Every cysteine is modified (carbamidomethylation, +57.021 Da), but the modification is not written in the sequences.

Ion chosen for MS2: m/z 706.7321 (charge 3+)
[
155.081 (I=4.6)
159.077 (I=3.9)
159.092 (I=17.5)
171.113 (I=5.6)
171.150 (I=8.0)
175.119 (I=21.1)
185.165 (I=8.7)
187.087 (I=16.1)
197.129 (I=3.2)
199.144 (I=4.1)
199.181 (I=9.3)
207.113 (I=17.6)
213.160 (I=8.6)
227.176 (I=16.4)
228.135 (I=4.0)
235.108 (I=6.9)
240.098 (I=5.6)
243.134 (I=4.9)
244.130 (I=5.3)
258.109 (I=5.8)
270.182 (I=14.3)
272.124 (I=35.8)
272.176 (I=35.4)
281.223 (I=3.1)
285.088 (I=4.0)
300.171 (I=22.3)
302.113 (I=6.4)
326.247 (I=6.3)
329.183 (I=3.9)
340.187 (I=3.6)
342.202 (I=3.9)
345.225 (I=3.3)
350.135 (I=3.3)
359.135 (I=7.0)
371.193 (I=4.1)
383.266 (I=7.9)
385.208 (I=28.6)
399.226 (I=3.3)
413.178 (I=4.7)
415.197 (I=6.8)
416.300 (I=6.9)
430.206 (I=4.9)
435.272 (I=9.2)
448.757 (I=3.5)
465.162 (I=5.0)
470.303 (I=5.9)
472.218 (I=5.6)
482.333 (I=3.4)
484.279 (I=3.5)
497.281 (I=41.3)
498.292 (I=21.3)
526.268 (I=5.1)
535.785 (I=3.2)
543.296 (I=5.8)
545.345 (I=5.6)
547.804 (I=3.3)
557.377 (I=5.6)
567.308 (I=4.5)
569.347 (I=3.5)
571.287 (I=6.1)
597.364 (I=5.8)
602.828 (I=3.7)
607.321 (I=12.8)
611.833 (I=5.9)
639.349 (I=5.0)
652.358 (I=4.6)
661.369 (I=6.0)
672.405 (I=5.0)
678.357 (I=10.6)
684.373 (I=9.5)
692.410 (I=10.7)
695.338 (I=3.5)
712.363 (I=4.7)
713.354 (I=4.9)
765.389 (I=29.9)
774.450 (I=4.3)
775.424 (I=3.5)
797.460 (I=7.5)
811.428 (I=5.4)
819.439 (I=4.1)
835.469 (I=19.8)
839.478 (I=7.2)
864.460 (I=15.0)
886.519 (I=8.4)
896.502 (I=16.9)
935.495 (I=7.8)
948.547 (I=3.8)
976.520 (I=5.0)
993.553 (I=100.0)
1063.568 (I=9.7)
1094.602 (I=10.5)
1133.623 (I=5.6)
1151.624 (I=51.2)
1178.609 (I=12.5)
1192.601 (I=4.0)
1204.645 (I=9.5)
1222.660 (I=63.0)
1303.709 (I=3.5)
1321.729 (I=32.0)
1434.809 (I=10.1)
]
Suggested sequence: LWDGVLLVAGTPGFFELKR (confidence 99%)
Molecular formula: C102H156N24O25 | Precursor error: +3.4 ppm | Explained intensity: 62% | Backbone bonds with an ion: 16 of 18 | Protein: DSBA-like thioredoxin domain-containing protein (FRAAL1861, Q0RPM0) | Position in protein: 196-214 | Precursor neutral mass: 2117.174 Da | Stretches of unproven order: L1-W2, L17-K18
Fragment assignments: y1 (175.119); y3 (416.300); y4 (545.345); y5 (692.410); y6 (839.478); y7 (896.502); y7^2 (448.757); y8 (993.553); y8^2 (497.281); y9 (1094.602); y9^2 (547.804); y10 (1151.624); y11^2 (611.833); y12 (1321.729); y12^2 (661.369); y13 (1434.809); y14^2 (774.450); b2 (300.171); b3 (415.197); b4 (472.218); b5 (571.287); b6 (684.373); b7 (797.460); y8-NH3 (976.520); y10-H2O (1133.623); y10-H2O^2 (567.308); y11-H2O (1204.645); y11-H2O^2 (602.828); y12-H2O (1303.709); y12-H2O^2 (652.358); a2 (272.176); a5 (543.296); int. PG (155.081); int. GT (159.077); int. VA (171.113); int. VL-CO (185.165); int. LL-CO (199.181); int. VL (213.160); int. LL (227.176); int. VAG (228.135); int. EL (243.134); int. GVL (270.182); int. DGV (272.124); int. WD (302.113); int. VLL (326.247); int. VAGT (329.183); int. WDG (359.135); int. GVLL (383.266); int. DGVL (385.208); imm(W) (159.092)
Apparently also in the isolation window: VVNAAGEAVLEQAVSAGDIFR [z=3] - b2 (199.144); y3 (435.272); y5 (607.321); y6 (678.357); b8 (712.363); y7 (765.389); b9 (811.428); y8 (864.460); y9 (935.495); y11 (1192.601)

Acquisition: The sample was sourced from Frankia alni ACN14a. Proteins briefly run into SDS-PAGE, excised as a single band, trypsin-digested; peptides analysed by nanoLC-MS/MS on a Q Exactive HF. Sample details: strain: ACN14a. Peptides were generated by digestion with trypsin.